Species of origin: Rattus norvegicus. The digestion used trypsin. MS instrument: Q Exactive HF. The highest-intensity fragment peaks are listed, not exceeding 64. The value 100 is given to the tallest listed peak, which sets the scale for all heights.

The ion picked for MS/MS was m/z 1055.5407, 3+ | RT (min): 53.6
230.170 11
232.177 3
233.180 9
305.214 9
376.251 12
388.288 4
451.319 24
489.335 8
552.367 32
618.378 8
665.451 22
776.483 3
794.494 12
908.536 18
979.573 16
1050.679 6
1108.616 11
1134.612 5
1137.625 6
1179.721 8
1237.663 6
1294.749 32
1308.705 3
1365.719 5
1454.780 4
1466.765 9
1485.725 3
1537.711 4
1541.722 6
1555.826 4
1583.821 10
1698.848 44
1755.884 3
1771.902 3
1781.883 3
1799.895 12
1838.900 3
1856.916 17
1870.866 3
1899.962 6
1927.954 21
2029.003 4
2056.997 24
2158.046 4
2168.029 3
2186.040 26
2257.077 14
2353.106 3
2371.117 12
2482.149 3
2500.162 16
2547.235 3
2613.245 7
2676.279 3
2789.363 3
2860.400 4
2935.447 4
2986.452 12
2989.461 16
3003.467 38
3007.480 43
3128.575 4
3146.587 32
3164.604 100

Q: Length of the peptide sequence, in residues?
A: Residue count: 20.

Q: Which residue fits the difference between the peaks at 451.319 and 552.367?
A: Delta = 101.048; match: threonine (T) (residue mass 101.048).

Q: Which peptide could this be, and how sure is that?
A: [TMTpro]-AIEK[TMTpro]EDC[Carbamidomethyl]EDTGAEEANELTK[TMTpro] (99%)

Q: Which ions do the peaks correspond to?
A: 305.214 intact tag | 376.251 b1+ | 451.319 y1+ | 489.335 b2+ | 552.367 y2+ | 618.378 b3+ | 665.451 y3+ | 776.483 y4-H2O+ | 794.494 y4+ | 908.536 y5+ | 979.573 y6+ | 1050.679 b4+ | 1108.616 y7+ | 1179.721 b5+ | 1237.663 y8+ | 1294.749 b6+ | 1308.705 y9+ | 1365.719 y10+ | 1454.780 b7+ | 1466.765 y11+ | 1555.826 a8+ | 1583.821 b8+ | 1698.848 b9+ | 1771.902 a10+ | 1781.883 b10-H2O+ | 1799.895 b10+ | 1838.900 b11-H2O+ | 1856.916 b11+ | 1870.866 y14+ | 1899.962 a12+ | 1927.954 b12+ | 2029.003 a13+ | 2056.997 b13+ | 2158.046 a14+ | 2168.029 b14-H2O+ | 2186.040 b14+ | 2257.077 b15+ | 2353.106 b16-H2O+ | 2371.117 b16+ | 2482.149 b17-H2O+ | 2500.162 b17+ | 2547.235 y17+ | 2613.245 b18+ | 2676.279 y18+ | 2789.363 y19+ | 3164.604 prec+

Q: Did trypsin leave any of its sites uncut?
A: Missed cleavage count: 1; located after K4.

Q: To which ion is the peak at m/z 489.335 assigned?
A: The peak at m/z 489.335 belongs to b2+, i.e. the first 2 residues (AI), charge 1+.